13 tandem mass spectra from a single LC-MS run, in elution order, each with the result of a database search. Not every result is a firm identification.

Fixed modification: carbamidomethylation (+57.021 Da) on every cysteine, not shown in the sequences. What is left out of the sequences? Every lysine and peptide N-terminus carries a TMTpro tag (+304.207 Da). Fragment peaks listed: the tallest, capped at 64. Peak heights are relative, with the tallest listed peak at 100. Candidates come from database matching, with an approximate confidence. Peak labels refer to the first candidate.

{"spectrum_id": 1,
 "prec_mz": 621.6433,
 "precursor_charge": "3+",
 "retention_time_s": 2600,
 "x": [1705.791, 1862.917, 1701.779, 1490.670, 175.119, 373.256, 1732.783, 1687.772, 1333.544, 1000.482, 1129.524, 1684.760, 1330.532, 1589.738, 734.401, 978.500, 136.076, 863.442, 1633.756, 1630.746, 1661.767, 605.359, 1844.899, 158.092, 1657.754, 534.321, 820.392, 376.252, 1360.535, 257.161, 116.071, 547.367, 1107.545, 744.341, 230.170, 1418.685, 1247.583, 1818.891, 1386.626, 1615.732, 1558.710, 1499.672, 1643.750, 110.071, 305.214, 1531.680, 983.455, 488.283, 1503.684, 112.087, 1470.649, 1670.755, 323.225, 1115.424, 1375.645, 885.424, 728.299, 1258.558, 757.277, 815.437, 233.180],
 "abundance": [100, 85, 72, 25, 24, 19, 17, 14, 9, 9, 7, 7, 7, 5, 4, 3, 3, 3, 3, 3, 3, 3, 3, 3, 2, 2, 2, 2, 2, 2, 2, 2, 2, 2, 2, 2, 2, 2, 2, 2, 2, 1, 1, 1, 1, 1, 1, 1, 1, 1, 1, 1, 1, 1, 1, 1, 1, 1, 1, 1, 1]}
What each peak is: 175.119 = y(1) +R, 373.256 = y(3) +VV, 488.283 = y(4) +D, 815.437 = y(7) +AQQ, 978.500 = y(8) +Y, 1129.524 = y(9) +E[+21.9819], 1258.558 = y(10) +E, 1386.626 = y(12) +GA, 744.341 = y(13)²⁺ +T, 376.252 = b(1) +A, 534.321 = b(3) +TG, 605.359 = b(4) +A, 734.401 = b(5) +E, 885.424 = b(6) +E[+21.9819], 1247.583 = b(9) +YAQ, 1375.645 = b(10) +Q, 1490.670 = b(11) +D, 1589.738 = b(12) +V, 158.092 = y(1)-NH3, 257.161 = y(2)-NH3, 1470.649 = y(13)-NH3, 1862.917 = prec, 112.087 = immonium R-NH3, 136.076 = immonium Y, 305.214 = tag ion
Potential peptides:
  ATGAEEYAQQDVVR plus a sodium ion in place of a proton (+21.982 Da), site not determined (prob. 90%)
Species: Rattus norvegicus

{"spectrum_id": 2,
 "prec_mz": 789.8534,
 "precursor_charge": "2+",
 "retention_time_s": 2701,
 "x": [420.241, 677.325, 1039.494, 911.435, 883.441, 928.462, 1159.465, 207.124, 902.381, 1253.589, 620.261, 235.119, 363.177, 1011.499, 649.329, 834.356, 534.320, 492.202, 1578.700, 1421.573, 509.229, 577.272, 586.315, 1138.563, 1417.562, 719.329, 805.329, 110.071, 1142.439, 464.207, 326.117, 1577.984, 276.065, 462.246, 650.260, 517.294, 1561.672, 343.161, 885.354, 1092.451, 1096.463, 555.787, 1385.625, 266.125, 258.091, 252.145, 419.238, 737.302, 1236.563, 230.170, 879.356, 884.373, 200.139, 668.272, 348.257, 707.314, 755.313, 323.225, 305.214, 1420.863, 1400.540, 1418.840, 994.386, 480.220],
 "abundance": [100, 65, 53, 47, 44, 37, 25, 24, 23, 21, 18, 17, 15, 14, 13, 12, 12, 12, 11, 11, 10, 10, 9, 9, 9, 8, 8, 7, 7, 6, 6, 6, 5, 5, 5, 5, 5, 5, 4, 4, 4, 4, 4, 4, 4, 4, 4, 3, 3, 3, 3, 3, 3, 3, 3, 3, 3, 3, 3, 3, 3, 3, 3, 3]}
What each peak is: 326.117 = y(2) +CF, 668.272 = y(5) +QVD, 805.329 = y(6) +H, 902.381 = y(7) +P, 1159.465 = y(9) +PC, 420.241 = b(1) +D, 517.294 = b(2) +P, 677.325 = b(3) +C, 911.435 = b(5) +PH, 1039.494 = b(6) +Q, 1138.563 = b(7) +V, 1253.589 = b(8) +D, 707.314 = b(9)²⁺ +C, 650.260 = y(5)-H2O, 884.373 = y(7)-H2O, 885.354 = y(7)-NH3, 1142.439 = y(9)-NH3, 1236.563 = b(8)-NH3, 649.329 = a(3), 883.441 = a(5), 1011.499 = a(6), 1578.700 = prec, 207.124 = internal-PH-CO, 235.119 = internal-PH, 258.091 = internal-PC, 266.125 = internal-HQ, 276.065 = internal-DC, 343.161 = internal-QVD, 363.177 = internal-PHQ, 462.246 = internal-PHQV, 480.220 = internal-HQVD, 492.202 = internal-PCPH, 577.272 = internal-PHQVD, 620.261 = internal-PCPHQ, 719.329 = internal-PCPHQV, 737.302 = internal-PHQVDC, 110.071 = immonium H, 305.214 = tag ion
Potential peptides:
  DPCPHQVDCF (prob. 99%)
Molecular formula: C61[13C]7H100N16[15N]2O21S2
Precursor error: -0.3 ppm
Cleavages seen: 9 of 9
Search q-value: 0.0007
Species: Rattus norvegicus

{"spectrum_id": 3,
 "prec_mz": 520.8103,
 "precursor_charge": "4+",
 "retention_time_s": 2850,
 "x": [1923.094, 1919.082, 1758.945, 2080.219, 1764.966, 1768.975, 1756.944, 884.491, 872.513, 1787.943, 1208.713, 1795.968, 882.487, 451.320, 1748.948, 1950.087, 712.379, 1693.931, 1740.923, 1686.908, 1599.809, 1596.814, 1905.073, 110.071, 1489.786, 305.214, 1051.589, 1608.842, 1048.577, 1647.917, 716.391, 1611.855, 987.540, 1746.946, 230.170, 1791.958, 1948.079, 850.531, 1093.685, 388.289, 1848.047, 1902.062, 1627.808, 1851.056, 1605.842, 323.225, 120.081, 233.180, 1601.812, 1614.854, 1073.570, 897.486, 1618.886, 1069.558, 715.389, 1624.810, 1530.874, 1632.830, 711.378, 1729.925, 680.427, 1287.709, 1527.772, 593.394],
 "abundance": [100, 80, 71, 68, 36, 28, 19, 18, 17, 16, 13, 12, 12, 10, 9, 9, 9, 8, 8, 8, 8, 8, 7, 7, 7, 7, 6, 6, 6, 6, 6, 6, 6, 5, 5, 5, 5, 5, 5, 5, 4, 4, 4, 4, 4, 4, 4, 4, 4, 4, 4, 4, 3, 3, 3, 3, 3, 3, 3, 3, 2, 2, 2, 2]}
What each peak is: 451.320 = y(1) +K, 593.394 = y(3) +AA, 680.427 = y(4) +S, 850.531 = y(6) +GI, 987.540 = y(7) +D[+21.9819], 1093.685 = b(4), 1287.709 = b(6) +D[+21.9819]G, 1530.874 = y(9)-H2O, 2080.219 = prec, 305.214 = tag ion
Potential peptides:
  NLKEDGISAAK with a sodium ion in place of a proton (+21.982 Da); the site is not settled (prob. 40%)

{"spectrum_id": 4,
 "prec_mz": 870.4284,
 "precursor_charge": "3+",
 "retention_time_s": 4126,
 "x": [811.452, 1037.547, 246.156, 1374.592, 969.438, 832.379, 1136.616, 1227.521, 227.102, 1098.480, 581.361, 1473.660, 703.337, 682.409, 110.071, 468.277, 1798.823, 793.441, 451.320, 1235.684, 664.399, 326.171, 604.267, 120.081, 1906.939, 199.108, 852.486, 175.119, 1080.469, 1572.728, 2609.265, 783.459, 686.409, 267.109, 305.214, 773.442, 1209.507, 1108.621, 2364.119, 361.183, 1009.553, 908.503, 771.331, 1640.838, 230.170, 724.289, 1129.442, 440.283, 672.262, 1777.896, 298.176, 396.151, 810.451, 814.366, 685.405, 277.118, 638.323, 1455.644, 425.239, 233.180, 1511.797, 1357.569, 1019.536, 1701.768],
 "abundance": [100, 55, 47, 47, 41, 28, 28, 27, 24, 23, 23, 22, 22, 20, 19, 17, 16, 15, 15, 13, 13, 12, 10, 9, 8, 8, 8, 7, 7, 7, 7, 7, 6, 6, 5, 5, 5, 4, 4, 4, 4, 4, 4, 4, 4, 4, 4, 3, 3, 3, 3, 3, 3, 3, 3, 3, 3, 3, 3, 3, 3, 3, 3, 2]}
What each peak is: 175.119 = y(1) +R, 246.156 = y(2) +A, 361.183 = y(3) +D, 604.267 = y(5) +NE, 703.337 = y(6) +V, 832.379 = y(7) +E, 969.438 = y(8) +H, 1098.480 = y(9) +E, 1227.521 = y(10) +E, 1374.592 = y(11) +F, 1473.660 = y(12) +V, 1572.728 = y(13) +V, 1701.768 = y(14) +E, 1798.823 = y(15) +P, 468.277 = b(1) +Y, 581.361 = b(2) +I, 682.409 = b(3) +T, 811.452 = b(4) +E, 908.503 = b(5) +P, 1037.547 = b(6) +E, 1136.616 = b(7) +V, 1235.684 = b(8) +V, 1511.797 = b(10) +FE, 1640.838 = b(11) +E, 1777.896 = b(12) +H, 1906.939 = b(13) +E, 2364.119 = b(17), 814.366 = y(7)-H2O, 1080.469 = y(9)-H2O, 1209.507 = y(10)-H2O, 1357.569 = y(11)-NH3, 1455.644 = y(12)-H2O, 664.399 = b(3)-H2O, 793.441 = b(4)-H2O, 1019.536 = b(6)-H2O, 440.283 = a(1), 783.459 = a(4), 1009.553 = a(6), 1108.621 = a(7), 2609.265 = prec, 199.108 = internal-EP-CO, 227.102 = internal-EP, 267.109 = internal-EH, 277.118 = internal-FE, 326.171 = internal-PEV, 396.151 = internal-EEH, 425.239 = internal-PEVV, 110.071 = immonium H, 120.081 = immonium F, 305.214 = tag ion
Potential peptides:
  YITEPEVVFEEHEVNEDAR (prob. 99%)
Molecular formula: C109[13C]7H174N26[15N]2O40
Precursor error: +0.6 ppm
Cleavages seen: 17 of 18
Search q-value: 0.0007
Species: Rattus norvegicus

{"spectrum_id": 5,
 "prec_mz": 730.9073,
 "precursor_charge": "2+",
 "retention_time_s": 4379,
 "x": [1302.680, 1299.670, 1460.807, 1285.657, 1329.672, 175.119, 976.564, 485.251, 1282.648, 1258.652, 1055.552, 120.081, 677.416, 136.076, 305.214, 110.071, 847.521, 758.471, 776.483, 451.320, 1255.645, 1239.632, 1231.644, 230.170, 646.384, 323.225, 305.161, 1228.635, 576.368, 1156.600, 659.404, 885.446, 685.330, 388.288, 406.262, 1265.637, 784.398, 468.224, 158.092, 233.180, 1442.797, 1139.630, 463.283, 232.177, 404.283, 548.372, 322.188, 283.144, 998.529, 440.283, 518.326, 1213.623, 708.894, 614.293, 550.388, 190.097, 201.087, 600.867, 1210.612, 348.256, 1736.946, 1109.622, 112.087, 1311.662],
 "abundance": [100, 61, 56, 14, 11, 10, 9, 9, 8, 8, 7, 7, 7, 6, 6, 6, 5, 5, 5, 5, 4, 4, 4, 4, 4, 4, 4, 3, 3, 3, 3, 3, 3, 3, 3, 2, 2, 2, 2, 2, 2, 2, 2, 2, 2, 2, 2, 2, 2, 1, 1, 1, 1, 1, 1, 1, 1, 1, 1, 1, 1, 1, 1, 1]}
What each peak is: 175.119 = y(1) +R, 322.188 = y(2) +F, 485.251 = y(3) +Y, 614.293 = y(4) +E, 685.330 = y(5) +A, 784.398 = y(6) +V, 885.446 = y(7) +T, 998.529 = y(8) +L, 1055.552 = y(9) +G, 406.262 = b(1) +T, 463.283 = b(2) +G, 576.368 = b(3) +L, 677.416 = b(4) +T, 776.483 = b(5) +V, 847.521 = b(6) +A, 976.564 = b(7) +E, 1139.630 = b(8) +Y, 158.092 = y(1)-NH3, 305.161 = y(2)-NH3, 468.224 = y(3)-NH3, 659.404 = b(4)-H2O, 758.471 = b(5)-H2O, 548.372 = a(3), 1460.807 = prec, 112.087 = immonium R-NH3, 120.081 = immonium F, 136.076 = immonium Y, 305.214 = tag ion
Potential peptides:
  TGLTVAEYFR (prob. 99%)
Molecular formula: C61[13C]7H106N14[15N]2O19
Precursor error: +0.3 ppm
Cleavages seen: 9 of 9
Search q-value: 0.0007

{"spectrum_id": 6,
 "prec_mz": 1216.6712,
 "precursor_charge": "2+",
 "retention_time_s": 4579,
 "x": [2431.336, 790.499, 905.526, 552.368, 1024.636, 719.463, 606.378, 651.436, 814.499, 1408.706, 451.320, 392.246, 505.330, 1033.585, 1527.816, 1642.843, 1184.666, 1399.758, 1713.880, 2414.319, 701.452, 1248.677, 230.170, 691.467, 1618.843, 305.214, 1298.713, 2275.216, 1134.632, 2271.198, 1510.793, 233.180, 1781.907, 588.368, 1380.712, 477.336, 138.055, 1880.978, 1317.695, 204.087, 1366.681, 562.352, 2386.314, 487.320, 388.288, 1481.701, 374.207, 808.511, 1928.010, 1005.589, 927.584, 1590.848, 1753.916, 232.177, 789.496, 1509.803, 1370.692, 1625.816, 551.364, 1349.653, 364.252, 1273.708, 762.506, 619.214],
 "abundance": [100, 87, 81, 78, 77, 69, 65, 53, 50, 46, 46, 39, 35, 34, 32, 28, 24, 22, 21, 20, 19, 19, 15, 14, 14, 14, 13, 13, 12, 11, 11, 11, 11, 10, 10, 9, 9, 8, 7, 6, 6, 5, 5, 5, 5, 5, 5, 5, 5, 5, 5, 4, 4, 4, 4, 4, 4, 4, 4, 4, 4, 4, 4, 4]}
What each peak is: 451.320 = y(1) +K, 552.368 = y(2) +T, 651.436 = y(3) +V, 814.499 = y(4) +Y, 927.584 = y(5) +L, 1024.636 = y(6) +P, 1184.666 = y(7) +C, 1298.713 = y(8) +N, 1399.758 = y(9) +T, 1527.816 = y(10) +Q, 1642.843 = y(11) +N[+0.9840], 1713.880 = y(12) +A, 1928.010 = y(14) +TI, 392.246 = b(1) +S, 505.330 = b(2) +I, 606.378 = b(3) +T, 719.463 = b(4) +I, 790.499 = b(5) +A, 905.526 = b(6) +N[+0.9840], 1033.585 = b(7) +Q, 1134.632 = b(8) +T, 1248.677 = b(9) +N, 1408.706 = b(10) +C, 1618.843 = b(12) +PL, 1781.907 = b(13) +Y, 1880.978 = b(14) +V, 1509.803 = y(10)-H2O, 1510.793 = y(10)-NH3, 1625.816 = y(11)-NH3, 487.320 = b(2)-H2O, 588.368 = b(3)-H2O, 701.452 = b(4)-H2O, 364.252 = a(1), 477.336 = a(2), 691.467 = a(4), 762.506 = a(5), 1005.589 = a(7), 1380.712 = a(10), 1590.848 = a(12), 1753.916 = a(13), 374.207 = internal-PLY, 305.214 = tag ion
Potential peptides:
  SITIAN[+0.9840]QTNCPLYVTK (prob. 99%)
Molecular formula: C95[13C]14H180N22[15N]4O33S
Precursor error: +0.0 ppm
Cleavages seen: 15 of 15
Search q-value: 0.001
Species: Rattus norvegicus

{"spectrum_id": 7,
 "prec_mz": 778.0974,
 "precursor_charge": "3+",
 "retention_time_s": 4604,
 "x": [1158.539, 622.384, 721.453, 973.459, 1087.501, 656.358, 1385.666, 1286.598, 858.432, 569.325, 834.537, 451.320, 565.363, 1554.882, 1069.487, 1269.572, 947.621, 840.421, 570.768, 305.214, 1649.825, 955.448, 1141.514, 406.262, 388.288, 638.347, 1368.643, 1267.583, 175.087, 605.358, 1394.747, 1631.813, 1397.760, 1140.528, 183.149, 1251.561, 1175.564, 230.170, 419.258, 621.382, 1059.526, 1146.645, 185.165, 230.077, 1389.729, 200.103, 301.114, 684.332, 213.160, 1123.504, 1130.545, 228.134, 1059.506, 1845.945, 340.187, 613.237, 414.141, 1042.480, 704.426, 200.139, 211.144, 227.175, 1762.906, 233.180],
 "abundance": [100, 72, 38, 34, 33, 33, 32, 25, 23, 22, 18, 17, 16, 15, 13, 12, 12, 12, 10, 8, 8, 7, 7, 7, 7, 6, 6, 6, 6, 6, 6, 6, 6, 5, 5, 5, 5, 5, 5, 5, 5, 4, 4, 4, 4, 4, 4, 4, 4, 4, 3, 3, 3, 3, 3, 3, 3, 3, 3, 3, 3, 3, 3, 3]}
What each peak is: 451.320 = y(1) +K, 565.363 = y(2) +N, 622.384 = y(3) +G, 721.453 = y(4) +V, 834.537 = y(5) +L, 947.621 = y(6) +L, 406.262 = b(1) +T, 569.325 = b(2) +Y, 656.358 = b(3) +S, 858.432 = b(4) +W[+15.9949], 973.459 = b(5) +D, 1087.501 = b(6) +N, 1158.539 = b(7) +A, 1286.598 = b(8) +Q, 1385.666 = b(9) +V, 605.358 = y(3)-NH3, 704.426 = y(4)-NH3, 638.347 = b(3)-H2O, 840.421 = b(4)-H2O, 955.448 = b(5)-H2O, 1069.487 = b(6)-H2O, 1140.528 = b(7)-H2O, 1141.514 = b(7)-NH3, 1269.572 = b(8)-NH3, 1368.643 = b(9)-NH3, 1059.506 = a(6), 1130.545 = a(7), 185.165 = internal-VL-CO, 200.103 = internal-AQ, 200.139 = internal-QV-CO, 213.160 = internal-VL, 227.175 = internal-LL, 228.134 = internal-QV, 230.077 = internal-DN, 301.114 = internal-DNA, 305.214 = tag ion
Potential peptides:
  TYSW[+15.9949]DNAQVLLVGNK (prob. 70%)
  TYSW[+15.9949]DNAQVILVGNK (prob. 20%)

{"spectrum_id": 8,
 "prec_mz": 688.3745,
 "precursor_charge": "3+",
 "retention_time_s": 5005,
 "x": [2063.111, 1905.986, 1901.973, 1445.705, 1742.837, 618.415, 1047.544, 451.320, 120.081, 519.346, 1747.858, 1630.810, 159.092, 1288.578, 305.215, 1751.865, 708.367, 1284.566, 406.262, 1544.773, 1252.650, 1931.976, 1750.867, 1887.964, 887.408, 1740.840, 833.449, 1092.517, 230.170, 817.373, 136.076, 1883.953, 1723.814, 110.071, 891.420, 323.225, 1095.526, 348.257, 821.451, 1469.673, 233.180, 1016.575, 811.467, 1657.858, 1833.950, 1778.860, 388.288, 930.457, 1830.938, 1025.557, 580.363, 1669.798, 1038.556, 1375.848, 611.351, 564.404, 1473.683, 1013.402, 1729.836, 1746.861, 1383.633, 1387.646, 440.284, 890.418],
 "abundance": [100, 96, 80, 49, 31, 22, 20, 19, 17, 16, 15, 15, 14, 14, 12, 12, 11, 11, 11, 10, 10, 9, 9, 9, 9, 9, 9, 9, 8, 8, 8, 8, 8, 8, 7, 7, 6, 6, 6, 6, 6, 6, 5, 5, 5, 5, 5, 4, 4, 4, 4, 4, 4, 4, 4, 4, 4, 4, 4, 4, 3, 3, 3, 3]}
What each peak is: 451.320 = y(1) +K, 611.351 = y(2) +C, 811.467 = y(4) +TV, 1047.544 = y(6) +VD[+21.9819], 1445.705 = y(9) +PWD, 1544.773 = y(10) +V, 1657.858 = y(11) +I, 406.262 = b(1) +T, 519.346 = b(2) +I, 618.415 = b(3) +V, 1016.575 = b(6) +PWD, 1252.650 = b(8) +VD[+21.9819], 930.457 = y(5)-H2O, 2063.111 = prec, 159.092 = immonium W, 305.215 = tag ion
Potential peptides:
  TIVPWDVDTVCK + a sodium ion in place of a proton (+21.982 Da) (site open) (prob. 90%)
Species: Rattus norvegicus

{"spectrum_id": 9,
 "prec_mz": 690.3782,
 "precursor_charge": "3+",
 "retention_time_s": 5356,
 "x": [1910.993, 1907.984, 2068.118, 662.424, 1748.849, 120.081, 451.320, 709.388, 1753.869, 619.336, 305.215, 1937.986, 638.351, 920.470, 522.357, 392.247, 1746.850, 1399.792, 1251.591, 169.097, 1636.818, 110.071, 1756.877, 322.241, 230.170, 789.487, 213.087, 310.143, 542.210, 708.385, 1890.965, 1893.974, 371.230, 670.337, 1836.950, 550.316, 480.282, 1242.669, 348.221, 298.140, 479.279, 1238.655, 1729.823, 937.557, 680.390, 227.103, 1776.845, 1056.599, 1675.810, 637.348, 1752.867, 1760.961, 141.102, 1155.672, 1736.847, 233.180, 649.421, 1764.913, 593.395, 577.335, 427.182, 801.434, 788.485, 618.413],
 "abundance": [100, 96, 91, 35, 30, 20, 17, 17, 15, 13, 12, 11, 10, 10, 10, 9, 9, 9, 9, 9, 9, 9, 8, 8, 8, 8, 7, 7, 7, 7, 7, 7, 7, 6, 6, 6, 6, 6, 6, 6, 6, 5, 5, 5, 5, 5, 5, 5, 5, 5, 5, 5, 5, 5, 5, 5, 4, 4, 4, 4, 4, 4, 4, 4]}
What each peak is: 451.320 = y(1) +K, 801.434 = y(4) +QAE[+21.9819], 1056.599 = y(7) +AAI, 1155.672 = y(8) +V, 1399.792 = y(10) +MI, 670.337 = b(3) +YSD, 305.215 = tag ion
Potential peptides:
  YSDMIVAAIQAEK + a sodium ion in place of a proton (+21.982 Da) (site open) (prob. 30%)

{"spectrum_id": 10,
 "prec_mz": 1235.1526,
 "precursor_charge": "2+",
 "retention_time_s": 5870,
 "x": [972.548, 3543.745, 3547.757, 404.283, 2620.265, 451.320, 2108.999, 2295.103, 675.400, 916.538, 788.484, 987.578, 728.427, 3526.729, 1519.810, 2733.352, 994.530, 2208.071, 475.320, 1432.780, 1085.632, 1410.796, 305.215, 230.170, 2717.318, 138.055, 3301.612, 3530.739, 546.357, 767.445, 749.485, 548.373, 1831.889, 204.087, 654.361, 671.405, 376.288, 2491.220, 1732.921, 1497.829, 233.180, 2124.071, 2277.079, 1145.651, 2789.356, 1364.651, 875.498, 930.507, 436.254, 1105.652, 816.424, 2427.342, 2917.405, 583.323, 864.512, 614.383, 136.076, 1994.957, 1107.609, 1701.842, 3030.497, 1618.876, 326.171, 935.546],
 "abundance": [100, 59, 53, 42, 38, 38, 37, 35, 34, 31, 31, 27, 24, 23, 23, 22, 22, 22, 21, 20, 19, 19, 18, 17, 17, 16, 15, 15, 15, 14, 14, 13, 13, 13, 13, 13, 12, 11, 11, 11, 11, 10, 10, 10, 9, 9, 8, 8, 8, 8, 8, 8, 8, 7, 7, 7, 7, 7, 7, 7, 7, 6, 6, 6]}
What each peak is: 451.320 = y(1) +K, 749.485 = y(4) +GQI, 864.512 = y(5) +N[+0.9840], 935.546 = y(6) +A, 1105.652 = y(8) +GL, 436.254 = b(1) +M, 583.323 = b(2) +F, 654.361 = b(3) +A, 767.445 = b(4) +I, 930.507 = b(5) +Y, 1364.651 = b(9), 136.076 = immonium Y, 305.215 = tag ion
Potential peptides:
  MFAIYDGFDGLAN[+0.9840]GQIK (prob. 90%)
Molecular formula: C101[13C]14H175N21[15N]4O32S
Precursor error: -0.0 ppm
Cleavages seen: 10 of 16
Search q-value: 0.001
Species: Rattus norvegicus

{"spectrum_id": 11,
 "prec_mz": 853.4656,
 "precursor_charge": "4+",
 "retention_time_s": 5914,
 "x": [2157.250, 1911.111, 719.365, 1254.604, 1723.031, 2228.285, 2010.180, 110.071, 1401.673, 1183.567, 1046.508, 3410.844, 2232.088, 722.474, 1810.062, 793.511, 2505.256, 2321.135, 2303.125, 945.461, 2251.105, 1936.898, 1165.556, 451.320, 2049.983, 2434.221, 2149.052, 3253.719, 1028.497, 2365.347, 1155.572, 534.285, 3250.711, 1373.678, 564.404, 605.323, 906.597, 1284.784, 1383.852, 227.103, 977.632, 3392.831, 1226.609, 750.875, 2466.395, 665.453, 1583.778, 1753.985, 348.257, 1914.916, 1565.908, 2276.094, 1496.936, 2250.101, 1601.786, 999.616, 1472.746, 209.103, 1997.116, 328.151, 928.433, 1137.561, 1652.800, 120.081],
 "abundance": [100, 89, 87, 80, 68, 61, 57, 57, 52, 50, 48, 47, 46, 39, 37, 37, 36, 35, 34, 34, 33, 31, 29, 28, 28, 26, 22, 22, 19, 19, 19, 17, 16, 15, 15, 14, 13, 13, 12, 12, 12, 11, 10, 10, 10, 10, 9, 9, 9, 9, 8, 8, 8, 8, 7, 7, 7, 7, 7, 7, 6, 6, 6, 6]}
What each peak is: 451.320 = y(1) +K, 564.404 = y(2) +L, 665.453 = y(3) +T, 722.474 = y(4) +G, 793.511 = y(5) +A, 906.597 = y(6) +I, 977.632 = y(7) +A, 1723.031 = y(14), 1810.062 = y(15) +S, 1911.111 = y(16) +T, 2010.180 = y(17) +V, 2157.250 = y(18) +F, 2228.285 = y(19) +A, 2365.347 = y(20) +H, 2466.395 = y(21) +T, 534.285 = b(2) +ND, 605.323 = b(3) +A, 719.365 = b(4) +N, 945.461 = b(6) +PE, 1046.508 = b(7) +T, 1183.567 = b(8) +H, 1254.604 = b(9) +A, 1401.673 = b(10) +F, 750.875 = b(11)²⁺ +V, 1601.786 = b(12) +T, 1936.898 = b(15) +SPE[+21.9819], 2049.983 = b(16) +I, 2149.052 = b(17) +V, 2250.101 = b(18) +T, 2321.135 = b(19) +A, 2434.221 = b(20) +L, 2505.256 = b(21) +A, 928.433 = b(6)-NH3, 1028.497 = b(7)-H2O, 1165.556 = b(8)-H2O, 1583.778 = b(12)-H2O, 2232.088 = b(18)-H2O, 2303.125 = b(19)-H2O, 1155.572 = a(8), 1226.609 = a(9), 1373.678 = a(10), 3410.844 = prec, 209.103 = internal-HA, 227.103 = internal-PE, 328.151 = internal-PET, 110.071 = immonium H, 120.081 = immonium F
Potential peptides:
  NDANPETHAFVTSPEIVTALAIAGTLK and a sodium ion in place of a proton (+21.982 Da), position not fixed by the fragments (prob. 90%)
Species: Rattus norvegicus

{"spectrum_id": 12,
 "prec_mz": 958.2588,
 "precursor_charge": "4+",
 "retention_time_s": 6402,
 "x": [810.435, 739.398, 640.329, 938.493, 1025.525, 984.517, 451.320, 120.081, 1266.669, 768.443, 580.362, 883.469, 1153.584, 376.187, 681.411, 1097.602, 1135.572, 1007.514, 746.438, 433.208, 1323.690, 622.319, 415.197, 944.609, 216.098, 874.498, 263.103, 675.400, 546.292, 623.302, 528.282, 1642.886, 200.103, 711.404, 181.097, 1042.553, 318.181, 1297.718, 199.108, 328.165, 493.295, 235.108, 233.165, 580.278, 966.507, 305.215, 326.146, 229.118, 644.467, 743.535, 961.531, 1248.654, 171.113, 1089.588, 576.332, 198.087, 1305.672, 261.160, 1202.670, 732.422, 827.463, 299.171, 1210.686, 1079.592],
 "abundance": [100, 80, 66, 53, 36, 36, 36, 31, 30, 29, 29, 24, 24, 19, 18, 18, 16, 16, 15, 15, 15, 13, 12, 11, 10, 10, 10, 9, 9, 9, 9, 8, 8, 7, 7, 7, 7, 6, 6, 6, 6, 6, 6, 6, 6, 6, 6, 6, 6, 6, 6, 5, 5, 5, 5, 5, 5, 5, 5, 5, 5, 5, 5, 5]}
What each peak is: 451.320 = y(1) +K, 580.362 = y(2) +E, 681.411 = y(3) +T, 768.443 = y(4) +S, 883.469 = y(5) +D, 984.517 = y(6) +T, 1097.602 = y(7) +L, 1210.686 = y(8) +L, 1297.718 = y(9) +S, 1642.886 = y(12) +PTF, 493.295 = b(2) +ST, 640.329 = b(3) +M[+15.9949], 739.398 = b(4) +V, 810.435 = b(5) +A, 938.493 = b(6) +Q, 1025.525 = b(7) +S, 1153.584 = b(8) +Q, 1266.669 = b(9) +I, 1323.690 = b(10) +G, 966.507 = y(6)-H2O, 1079.592 = y(7)-H2O, 576.332 = b(3)-CH4SO, 622.319 = b(3)-H2O, 675.400 = b(4)-CH4SO, 746.438 = b(5)-CH4SO, 874.498 = b(6)-CH4SO, 961.531 = b(7)-CH4SO, 1007.514 = b(7)-H2O, 1089.588 = b(8)-CH4SO, 1135.572 = b(8)-H2O, 1202.670 = b(9)-CH4SO, 1248.654 = b(9)-H2O, 1305.672 = b(10)-H2O, 711.404 = a(4), 171.113 = internal-VA, 181.097 = internal-PT-H2O, 198.087 = internal-QS-H2O, 199.108 = internal-PT, 200.103 = internal-AQ, 216.098 = internal-QS, 229.118 = internal-ID, 233.165 = internal-FI-CO, 235.108 = internal-FS, 261.160 = internal-FI, 263.103 = internal-DF, 299.171 = internal-VAQ, 318.181 = internal-IGF, 376.187 = internal-FID, 415.197 = internal-AQSQ, 433.208 = internal-GFID, 546.292 = internal-PTFSL, 120.081 = immonium F, 305.215 = tag ion
Potential peptides:
  STM[+15.9949]VAQSQIGFIDFIVEPTFSLLTDSTEK isolated at M+1 (prob. 99%)
Molecular formula: C160[13C]14H276N34[15N]4O55S
Cleavages seen: 19 of 28
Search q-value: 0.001
Species: Rattus norvegicus

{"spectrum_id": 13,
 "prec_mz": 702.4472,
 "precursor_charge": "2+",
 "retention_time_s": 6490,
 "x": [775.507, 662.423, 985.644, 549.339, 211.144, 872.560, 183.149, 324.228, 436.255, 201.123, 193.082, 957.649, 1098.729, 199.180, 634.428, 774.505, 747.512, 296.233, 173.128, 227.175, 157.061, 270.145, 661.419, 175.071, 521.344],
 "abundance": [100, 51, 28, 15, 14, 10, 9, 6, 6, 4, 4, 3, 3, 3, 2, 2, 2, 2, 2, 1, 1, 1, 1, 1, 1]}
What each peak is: 193.082 = y(2) +SS, 436.255 = b(1) +M, 549.339 = b(2) +L, 662.423 = b(3) +I, 775.507 = b(4) +L, 872.560 = b(5) +P, 985.644 = b(6) +L, 1098.729 = b(7) +I, 175.071 = y(2)-H2O, 521.344 = a(2), 634.428 = a(3), 747.512 = a(4), 957.649 = a(6), 173.128 = internal-IS-CO, 183.149 = internal-LP-CO, 199.180 = internal-LI-CO, 201.123 = internal-IS, 211.144 = internal-LP, 227.175 = internal-LI, 324.228 = internal-ILP
Potential peptides:
  MLILPLIISS (prob. 99%)
Molecular formula: C60[13C]7H119N11[15N]2O16S
Precursor error: +0.3 ppm
Cleavages seen: 8 of 9
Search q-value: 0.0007

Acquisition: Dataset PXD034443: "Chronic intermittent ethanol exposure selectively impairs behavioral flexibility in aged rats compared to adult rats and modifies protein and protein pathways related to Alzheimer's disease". Taxon: Rattus norvegicus. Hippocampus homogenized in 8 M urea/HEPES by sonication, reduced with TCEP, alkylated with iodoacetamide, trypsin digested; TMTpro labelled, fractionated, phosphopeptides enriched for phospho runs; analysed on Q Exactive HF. Sample details: material: hippocampus; time: aged (70 weeks old at start); tmt mix: ethanol gavage and water gavage rats; fraction: 8. Digestion: trypsin. The peptides were measured on Q Exactive HF.